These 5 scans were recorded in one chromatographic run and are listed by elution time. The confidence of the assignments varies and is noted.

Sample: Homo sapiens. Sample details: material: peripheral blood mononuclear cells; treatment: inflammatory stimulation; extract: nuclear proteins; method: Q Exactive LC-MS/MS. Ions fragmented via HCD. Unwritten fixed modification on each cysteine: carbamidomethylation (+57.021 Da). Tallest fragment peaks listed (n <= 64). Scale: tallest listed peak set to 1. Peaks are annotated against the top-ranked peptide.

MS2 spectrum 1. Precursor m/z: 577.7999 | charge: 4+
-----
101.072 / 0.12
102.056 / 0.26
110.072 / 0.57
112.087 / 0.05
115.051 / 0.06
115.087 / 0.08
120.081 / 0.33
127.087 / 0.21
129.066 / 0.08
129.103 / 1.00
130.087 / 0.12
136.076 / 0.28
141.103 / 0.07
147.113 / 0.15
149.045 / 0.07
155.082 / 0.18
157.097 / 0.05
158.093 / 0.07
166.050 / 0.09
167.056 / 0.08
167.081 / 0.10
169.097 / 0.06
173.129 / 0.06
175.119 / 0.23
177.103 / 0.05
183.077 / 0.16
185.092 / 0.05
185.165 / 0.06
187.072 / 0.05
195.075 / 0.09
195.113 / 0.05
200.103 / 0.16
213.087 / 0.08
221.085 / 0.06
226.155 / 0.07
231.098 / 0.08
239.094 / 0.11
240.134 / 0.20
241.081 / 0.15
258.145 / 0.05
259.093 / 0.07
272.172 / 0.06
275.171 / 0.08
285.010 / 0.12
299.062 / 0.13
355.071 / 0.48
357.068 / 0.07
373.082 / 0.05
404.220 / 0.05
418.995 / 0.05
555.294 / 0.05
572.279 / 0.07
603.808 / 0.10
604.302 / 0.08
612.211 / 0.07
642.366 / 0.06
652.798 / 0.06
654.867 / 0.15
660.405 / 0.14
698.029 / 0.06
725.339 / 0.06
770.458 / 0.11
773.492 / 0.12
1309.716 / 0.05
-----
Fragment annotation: 147.113 [y1], 275.171 [y3], 660.405 [y7], 773.492 [y8], 654.867 [y13++], 200.103 [b2], 129.103 [y1-H2O], 130.087 [y1-NH3], 258.145 [y3-NH3], 183.077 [b2-NH3], 101.072 [immonium Q], 102.056 [immonium E], 110.072 [immonium H]
Candidate sequences:
1. AQEEEGVEKPAETHLSGKIGAK (confidence 90%)
Formula: C98H162N28O36 | Share of listed intensity explained: 38% | Bond coverage: 6 of 21 | Protein: DDRGK domain-containing protein 1 (DDRGK1, Q96HY6) | Taxon: Homo sapiens

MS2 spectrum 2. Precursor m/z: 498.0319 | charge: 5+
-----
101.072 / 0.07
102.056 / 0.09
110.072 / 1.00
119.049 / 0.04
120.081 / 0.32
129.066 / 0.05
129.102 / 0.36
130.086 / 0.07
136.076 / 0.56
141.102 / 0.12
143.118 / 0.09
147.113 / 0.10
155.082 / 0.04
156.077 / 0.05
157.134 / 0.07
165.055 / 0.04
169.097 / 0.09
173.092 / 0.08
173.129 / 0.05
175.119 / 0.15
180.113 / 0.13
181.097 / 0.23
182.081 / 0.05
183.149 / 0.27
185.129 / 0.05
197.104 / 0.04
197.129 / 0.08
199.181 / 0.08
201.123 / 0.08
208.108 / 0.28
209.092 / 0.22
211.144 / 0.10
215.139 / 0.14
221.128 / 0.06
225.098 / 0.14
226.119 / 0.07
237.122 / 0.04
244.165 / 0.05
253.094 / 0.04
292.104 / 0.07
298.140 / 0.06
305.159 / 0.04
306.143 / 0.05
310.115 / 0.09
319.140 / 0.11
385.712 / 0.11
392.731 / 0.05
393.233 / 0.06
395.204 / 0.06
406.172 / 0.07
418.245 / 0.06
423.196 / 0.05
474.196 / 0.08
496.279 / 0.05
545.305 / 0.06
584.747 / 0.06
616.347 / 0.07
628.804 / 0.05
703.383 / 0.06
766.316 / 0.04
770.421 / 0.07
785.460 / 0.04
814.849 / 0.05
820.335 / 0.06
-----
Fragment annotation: 182.081 [y1], 319.140 [y2], 406.172 [y3], 820.335 [y7], 584.747 [y11++], 766.316 [y14++], 814.849 [y15++], 226.119 [b2], 208.108 [b2-H2O], 209.092 [b2-NH3], 305.159 [b3-H2O], 306.143 [b3-NH3], 418.245 [b4-H2O], 703.383 [b7-H2O], 101.072 [a1], 298.140 [int. PAE], 310.115 [int. GDH], 423.196 [int. LGDH], 496.279 [int. PLLGD], 102.056 [immonium E], 110.072 [immonium H], 136.076 [immonium Y]
Candidate sequences:
1. QPPLLGDHPAEYGGPHGGYHSHY (confidence 90%)
Formula: C113H152N32O33 | Share of listed intensity explained: 44% | Bond coverage: 8 of 22 | Protein: Heterogeneous nuclear ribonucleoprotein L (HNRNPL, P14866) | Taxon: Homo sapiens

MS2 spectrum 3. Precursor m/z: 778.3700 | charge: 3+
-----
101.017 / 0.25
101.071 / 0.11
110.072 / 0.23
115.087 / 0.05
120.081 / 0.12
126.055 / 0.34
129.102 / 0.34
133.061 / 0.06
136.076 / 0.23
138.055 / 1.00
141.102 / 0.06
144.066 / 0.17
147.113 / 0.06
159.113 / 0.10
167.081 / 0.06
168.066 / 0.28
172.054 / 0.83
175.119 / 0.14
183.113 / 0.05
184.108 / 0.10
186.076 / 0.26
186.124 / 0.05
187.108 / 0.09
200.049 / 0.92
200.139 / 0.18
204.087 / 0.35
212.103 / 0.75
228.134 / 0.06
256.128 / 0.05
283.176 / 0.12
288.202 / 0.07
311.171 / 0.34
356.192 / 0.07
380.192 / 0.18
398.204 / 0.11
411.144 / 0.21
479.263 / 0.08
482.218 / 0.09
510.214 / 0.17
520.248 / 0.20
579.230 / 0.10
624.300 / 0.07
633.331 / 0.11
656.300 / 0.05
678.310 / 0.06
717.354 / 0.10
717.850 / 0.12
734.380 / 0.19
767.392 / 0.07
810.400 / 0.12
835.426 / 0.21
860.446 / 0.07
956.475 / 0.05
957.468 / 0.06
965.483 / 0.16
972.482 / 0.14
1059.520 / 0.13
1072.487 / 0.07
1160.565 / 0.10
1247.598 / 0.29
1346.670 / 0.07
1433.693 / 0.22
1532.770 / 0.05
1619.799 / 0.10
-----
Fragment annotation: 175.119 [y1], 520.248 [y6], 633.331 [y7], 734.380 [y8], 835.426 [y9], 972.482 [y10], 1059.520 [y11], 1160.565 [y12], 1247.598 [y13], 624.300 [y13++], 1346.670 [y14], 1433.693 [y15], 717.354 [y15++], 1532.770 [y16], 1619.799 [y17], 810.400 [y17++], 965.483 [y20++], 956.475 [y20-H2O++], 311.171 [int. PNV], 398.204 [int. PNVS], 110.072 [immonium H], 717.850 [y15++ M+1]
Candidate sequences:
1. (+43.01)-ECAPNVSVSVSTSHTTISGGGSR (confidence 90%)
Formula: C92H153N31O38S | Share of listed intensity explained: 28% | Bond coverage: 14 of 22 | Protein: Keratin, type II cytoskeletal 1 (KRT1, P04264) | Taxon: Homo sapiens

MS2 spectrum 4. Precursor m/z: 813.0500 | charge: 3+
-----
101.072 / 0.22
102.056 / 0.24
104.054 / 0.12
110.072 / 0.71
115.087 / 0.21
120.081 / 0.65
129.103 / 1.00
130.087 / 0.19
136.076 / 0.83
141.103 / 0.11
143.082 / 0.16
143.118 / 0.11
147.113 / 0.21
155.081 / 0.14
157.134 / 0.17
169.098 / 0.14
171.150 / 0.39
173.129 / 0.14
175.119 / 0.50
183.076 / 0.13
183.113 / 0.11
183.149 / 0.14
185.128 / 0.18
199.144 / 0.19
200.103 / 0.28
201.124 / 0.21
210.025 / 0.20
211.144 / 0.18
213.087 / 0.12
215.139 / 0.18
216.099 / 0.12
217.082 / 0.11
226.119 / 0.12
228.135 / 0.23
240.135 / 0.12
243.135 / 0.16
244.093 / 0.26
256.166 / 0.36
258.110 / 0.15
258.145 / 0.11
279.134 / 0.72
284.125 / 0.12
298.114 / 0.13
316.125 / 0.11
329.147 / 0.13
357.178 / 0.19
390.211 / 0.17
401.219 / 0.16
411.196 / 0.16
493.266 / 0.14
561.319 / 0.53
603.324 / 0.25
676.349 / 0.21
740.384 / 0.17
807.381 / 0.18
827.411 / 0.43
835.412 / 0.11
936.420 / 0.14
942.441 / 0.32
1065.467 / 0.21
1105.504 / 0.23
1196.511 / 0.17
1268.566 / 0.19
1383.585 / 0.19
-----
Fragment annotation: 175.119 [y1], 390.211 [y3], 603.324 [y5], 740.384 [y6], 827.411 [y7], 942.441 [y8], 1105.504 [y9], 1268.566 [y10], 1383.585 [y11], 143.082 [b2], 256.166 [b3], 115.087 [a2], 329.147 [int. AQE], 357.178 [int. ELN], 101.072 [immonium Q], 102.056 [immonium E], 110.072 [immonium H], 136.076 [immonium Y]
Candidate sequences:
1. AAIAQELNELDYYDSHNVNTR via the M+1 peak (confidence 40%)
2. AAIAQELN(+0.98)ELDYYDSHNVNTR (confidence 30%)
3. AAIAQ(+0.98)ELNELDYYDSHNVNTR (confidence 20%)
Protein: Alpha-actinin-4 (ACTN4, O43707) | Taxon: Homo sapiens

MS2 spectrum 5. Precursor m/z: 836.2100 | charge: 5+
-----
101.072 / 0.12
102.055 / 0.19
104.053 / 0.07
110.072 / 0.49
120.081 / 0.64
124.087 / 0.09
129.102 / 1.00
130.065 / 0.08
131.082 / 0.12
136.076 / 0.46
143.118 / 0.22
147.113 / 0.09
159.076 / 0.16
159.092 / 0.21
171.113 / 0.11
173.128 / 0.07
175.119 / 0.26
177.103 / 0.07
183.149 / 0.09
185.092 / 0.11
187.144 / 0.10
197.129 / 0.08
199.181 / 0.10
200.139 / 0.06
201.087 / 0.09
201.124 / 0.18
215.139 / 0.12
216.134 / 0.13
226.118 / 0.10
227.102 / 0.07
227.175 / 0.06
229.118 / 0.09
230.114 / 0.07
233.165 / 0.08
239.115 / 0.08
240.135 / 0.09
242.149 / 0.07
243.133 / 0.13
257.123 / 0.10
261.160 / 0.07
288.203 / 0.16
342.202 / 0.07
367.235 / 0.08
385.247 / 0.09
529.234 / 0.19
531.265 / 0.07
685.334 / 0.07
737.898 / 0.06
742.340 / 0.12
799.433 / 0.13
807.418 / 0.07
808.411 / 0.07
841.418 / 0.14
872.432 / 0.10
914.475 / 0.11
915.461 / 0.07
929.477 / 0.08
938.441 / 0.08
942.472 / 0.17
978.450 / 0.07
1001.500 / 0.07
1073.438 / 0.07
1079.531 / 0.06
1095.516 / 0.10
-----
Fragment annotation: 257.123 [y2], 529.234 [y5], 685.334 [y7], 742.340 [y8], 1073.438 [y11], 807.418 [y16++], 102.055 [y1-H2O], 239.115 [y2-H2O], 342.202 [int. IEV], 101.072 [immonium Q], 110.072 [immonium H], 120.081 [immonium F]
Candidate sequences:
1. KICDFEN(+0.98)ASKPQSIQESTGSIIEVLSKIDSEGGVSANHT (confidence 20%)
2. KICDFENASKPQSIQESTGSIIEVLSKIDSEGGVSANHT via the M+1 peak (confidence 15%)
3. KICDFENASKPQSIQ(+0.98)ESTGSIIEVLSKIDSEGGVSANHT (confidence 15%)
4. KICDFENASKPQ(+0.98)SIQESTGSIIEVLSKIDSEGGVSANHT (confidence 10%)